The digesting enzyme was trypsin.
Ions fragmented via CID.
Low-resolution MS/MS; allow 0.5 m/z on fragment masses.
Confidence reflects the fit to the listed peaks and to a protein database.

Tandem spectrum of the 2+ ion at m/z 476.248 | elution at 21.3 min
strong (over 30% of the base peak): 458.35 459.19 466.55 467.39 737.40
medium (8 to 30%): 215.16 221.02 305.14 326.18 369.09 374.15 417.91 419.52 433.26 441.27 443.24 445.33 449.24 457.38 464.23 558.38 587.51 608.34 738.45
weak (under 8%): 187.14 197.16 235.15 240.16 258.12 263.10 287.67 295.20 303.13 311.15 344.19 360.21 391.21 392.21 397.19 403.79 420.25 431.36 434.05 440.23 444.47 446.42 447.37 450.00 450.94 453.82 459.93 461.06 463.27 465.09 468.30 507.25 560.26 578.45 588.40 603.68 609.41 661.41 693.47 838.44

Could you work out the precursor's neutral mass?
With 1.00728 as the proton mass, (m/z − 1.00728) × 2 = 950.481 Da.

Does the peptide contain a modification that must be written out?
The answer is no.

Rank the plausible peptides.
#1 LTEYAAQR (confidence 99%)

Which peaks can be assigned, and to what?
467.39 -> prec-H2O^2; 737.40 -> y6; 608.34 -> y5; 445.33 -> y4; 738.45 -> y6+i; 374.15 -> y3; 215.16 -> b2; 305.14 -> y5^2; 326.18 -> b3-H2O; 446.42 -> y4+i; 838.44 -> y7; 578.45 -> b5; 303.13 -> y2; 609.41 -> y5+i; 507.25 -> b4; 187.14 -> a2; 197.16 -> b2-H2O; 344.19 -> b3; 560.26 -> b5-H2O

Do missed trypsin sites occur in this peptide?
No site was missed.